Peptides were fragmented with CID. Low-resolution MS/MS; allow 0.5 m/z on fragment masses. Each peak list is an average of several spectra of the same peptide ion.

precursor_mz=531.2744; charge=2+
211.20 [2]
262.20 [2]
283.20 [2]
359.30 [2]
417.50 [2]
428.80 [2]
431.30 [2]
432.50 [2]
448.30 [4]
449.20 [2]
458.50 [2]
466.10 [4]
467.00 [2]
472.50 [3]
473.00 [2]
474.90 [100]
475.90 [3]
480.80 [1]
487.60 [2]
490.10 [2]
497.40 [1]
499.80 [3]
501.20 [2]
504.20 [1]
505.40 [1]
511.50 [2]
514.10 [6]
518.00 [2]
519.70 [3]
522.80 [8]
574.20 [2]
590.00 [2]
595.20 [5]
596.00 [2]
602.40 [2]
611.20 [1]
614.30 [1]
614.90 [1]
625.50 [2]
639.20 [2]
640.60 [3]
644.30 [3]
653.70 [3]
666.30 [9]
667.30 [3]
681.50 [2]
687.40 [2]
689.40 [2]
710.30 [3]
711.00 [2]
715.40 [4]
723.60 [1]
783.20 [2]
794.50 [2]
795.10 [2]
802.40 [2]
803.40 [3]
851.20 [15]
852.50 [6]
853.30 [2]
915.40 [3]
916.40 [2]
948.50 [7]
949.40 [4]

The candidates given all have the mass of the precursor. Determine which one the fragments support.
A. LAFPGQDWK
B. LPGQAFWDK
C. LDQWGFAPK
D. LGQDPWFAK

B, sequence LPGQAFWDK. Matches (b and y ions) = 6 for A, 12 for B, 5 for C and 4 for D.

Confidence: secure
Assignments: 448.30 [y3+], 474.90 [y8++], 595.20 [y4+], 666.30 [y5+], 667.30 [y5+ isotope], 794.50 [y6+], 851.20 [y7+], 915.40 [b8+], 916.40 [b8+ isotope], 948.50 [y8+], 949.40 [y8+ isotope]